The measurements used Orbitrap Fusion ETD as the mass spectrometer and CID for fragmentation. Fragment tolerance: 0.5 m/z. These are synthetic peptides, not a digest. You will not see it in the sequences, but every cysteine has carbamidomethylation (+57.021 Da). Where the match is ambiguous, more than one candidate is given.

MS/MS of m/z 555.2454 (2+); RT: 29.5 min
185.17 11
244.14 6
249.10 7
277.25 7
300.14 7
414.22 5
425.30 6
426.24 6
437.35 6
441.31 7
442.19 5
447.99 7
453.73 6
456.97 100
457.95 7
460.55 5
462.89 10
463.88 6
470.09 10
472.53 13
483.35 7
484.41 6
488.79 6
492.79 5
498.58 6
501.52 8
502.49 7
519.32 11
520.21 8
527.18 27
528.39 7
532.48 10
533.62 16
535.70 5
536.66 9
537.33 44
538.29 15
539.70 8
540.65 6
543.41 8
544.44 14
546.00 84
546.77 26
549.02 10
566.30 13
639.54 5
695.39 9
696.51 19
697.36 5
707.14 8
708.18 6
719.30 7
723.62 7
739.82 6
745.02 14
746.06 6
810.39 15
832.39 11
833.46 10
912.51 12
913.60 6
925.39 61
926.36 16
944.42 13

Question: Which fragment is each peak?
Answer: {"437.35": "y3", "566.30": "y4", "695.39": "y5", "810.39": "y6", "925.39": "y7", "185.17": "b2", "300.14": "b3", "944.42": "b8", "546.00": "precursor-18(2+)", "926.36": "y7 13C"}

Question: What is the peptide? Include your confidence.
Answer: AIDDEEDRF
P(correct): 0.99